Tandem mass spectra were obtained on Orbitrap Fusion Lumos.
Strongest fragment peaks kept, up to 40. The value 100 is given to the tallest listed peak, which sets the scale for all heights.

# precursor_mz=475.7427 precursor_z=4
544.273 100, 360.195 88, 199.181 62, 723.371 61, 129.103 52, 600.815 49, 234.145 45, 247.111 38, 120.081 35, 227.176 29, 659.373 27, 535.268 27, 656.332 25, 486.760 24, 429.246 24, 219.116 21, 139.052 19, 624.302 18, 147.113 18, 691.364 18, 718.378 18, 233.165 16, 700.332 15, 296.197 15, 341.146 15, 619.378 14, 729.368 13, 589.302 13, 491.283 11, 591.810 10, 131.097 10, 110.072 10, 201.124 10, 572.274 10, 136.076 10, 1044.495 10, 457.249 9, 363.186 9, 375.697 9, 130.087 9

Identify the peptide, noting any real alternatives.
M(ox)VLPDQIDDTHKKESK (secure, 99%)

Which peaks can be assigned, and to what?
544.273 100 y9^2, 360.195 88 b3, 199.181 62 unassigned, 723.371 61 unassigned, 129.103 52 y1-H2O, 600.815 49 y10^2, 234.145 45 y2, 247.111 38 b2, 120.081 35 unassigned, 227.176 29 unassigned, 659.373 27 unassigned, 535.268 27 y9-H2O^2, 656.332 25 y11-NH3^2, 486.760 24 y8^2, 429.246 24 y7^2, 219.116 21 a2, 139.052 19 unassigned, 624.302 18 unassigned, 147.113 18 y1, 691.364 18 unassigned, 718.378 18 unassigned, 233.165 16 unassigned, 700.332 15 b6, 296.197 15 b3-CH4SO, 341.146 15 int. PDQ, 619.378 14 y5, 729.368 13 unassigned, 589.302 13 unassigned, 491.283 11 y4, 591.810 10 y10-H2O^2, 131.097 10 unassigned, 110.072 10 immonium H, 201.124 10 unassigned, 572.274 10 b5, 136.076 10 unassigned, 1044.495 10 unassigned, 457.249 9 b4, 363.186 9 y3, 375.697 9 unassigned, 130.087 9 y1-NH3

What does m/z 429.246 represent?
m/z 429.246, ion y7^2, the last 7 residues (THKKESK), charge 2+.